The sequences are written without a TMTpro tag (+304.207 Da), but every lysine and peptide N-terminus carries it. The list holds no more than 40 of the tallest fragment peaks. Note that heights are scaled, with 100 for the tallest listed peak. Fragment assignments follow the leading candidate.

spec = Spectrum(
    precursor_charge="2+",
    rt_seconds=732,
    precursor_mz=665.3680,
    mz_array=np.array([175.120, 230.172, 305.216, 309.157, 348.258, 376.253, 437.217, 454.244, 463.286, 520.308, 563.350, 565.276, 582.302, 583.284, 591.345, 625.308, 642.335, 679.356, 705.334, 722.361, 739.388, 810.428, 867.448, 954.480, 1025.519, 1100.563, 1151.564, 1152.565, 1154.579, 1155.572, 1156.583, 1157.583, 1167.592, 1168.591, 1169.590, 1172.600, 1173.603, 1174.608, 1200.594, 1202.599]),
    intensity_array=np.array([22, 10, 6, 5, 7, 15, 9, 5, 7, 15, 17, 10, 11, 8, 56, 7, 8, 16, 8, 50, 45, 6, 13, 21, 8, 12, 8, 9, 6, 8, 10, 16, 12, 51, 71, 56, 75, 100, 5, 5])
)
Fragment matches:
y1: 175.120
intact tag: 305.216
internal-PPGG: 309.157
a1: 348.258
b1: 376.253
internal-PPGGQ: 437.217
b2: 463.286
b3: 520.308
a4: 563.350
internal-PPGGQQ: 565.276
b4: 591.345
y6-NH3: 625.308
y6: 642.335
y7-NH3: 722.361
y7: 739.388
y8: 810.428
y9: 867.448
y10: 954.480
Call: ASGAPPGGQQR (confidence 99%)
Modified residues: only the fixed ones; Molecular formula: C49[13C]7H93N17[15N]2O18; Calculated monoisotopic mass: 1328.7122 Da; Precursor error: +7.0 ppm; Matched intensity: 39%; Bond coverage: 6 of 10; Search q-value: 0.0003; Protein: Synapsin-1 (Syn1, O88935); Species: Mus musculus

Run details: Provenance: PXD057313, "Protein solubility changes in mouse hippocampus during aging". The biological material was derived from Mus musculus. The sample: run type: fraction series; material: hippocampus; fraction: 27. The peptides come from proteins digested with trypsin. Setup: Orbitrap Exploris 480, HCD.